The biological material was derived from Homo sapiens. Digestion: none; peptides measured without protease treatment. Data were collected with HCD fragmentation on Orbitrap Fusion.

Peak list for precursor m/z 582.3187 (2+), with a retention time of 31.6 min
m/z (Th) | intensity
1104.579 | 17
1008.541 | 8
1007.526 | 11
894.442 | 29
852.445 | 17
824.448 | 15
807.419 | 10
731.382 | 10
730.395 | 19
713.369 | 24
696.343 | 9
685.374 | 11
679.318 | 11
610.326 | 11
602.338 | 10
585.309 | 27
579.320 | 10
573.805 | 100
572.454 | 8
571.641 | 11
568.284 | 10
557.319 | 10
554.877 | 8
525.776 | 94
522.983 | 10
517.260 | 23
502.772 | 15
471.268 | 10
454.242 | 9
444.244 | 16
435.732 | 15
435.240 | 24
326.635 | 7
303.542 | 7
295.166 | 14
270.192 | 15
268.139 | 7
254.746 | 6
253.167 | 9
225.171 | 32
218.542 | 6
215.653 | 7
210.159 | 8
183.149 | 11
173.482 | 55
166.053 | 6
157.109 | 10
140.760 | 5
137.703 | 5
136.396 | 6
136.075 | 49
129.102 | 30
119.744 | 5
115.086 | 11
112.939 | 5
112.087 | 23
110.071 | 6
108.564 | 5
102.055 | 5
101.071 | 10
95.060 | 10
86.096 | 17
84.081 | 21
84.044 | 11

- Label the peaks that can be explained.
  immonium Q-NH3 = 84.044; immonium L/I = 86.096; immonium Q = 101.071; immonium R-NH3 = 112.087; immonium Y = 136.075; b(2)-NH3 = 253.167; b(2) = 270.192; y(2) = 295.166; b(7) 2+ = 435.240; b(4)-NH3 = 454.242; b(4) = 471.268; a(5) = 557.319; b(5)-NH3 = 568.284; precursor-NH3 2+ = 573.805; y(4) = 579.320; b(5) = 585.309; a(6) = 685.374; b(6)-NH3 = 696.343; b(6) = 713.369; y(6) = 807.419; b(7)-NH3 = 852.445; y(7) = 894.442; y(8) = 1007.526

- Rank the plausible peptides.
  RLSNNQRYL
Estimated confidence: firm

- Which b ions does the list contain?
  b2, b4, b5, b6 and b7.

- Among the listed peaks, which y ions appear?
  y2, y4, y6, y7 and y8.

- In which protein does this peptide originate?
  Zinc finger FYVE domain-containing protein 21 (ZFYVE21, Q9BQ24), residues 139 to 147.

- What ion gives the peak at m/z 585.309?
  Peak m/z 585.309 -> b(5): the first 5 residues (RLSNN), charge 1+.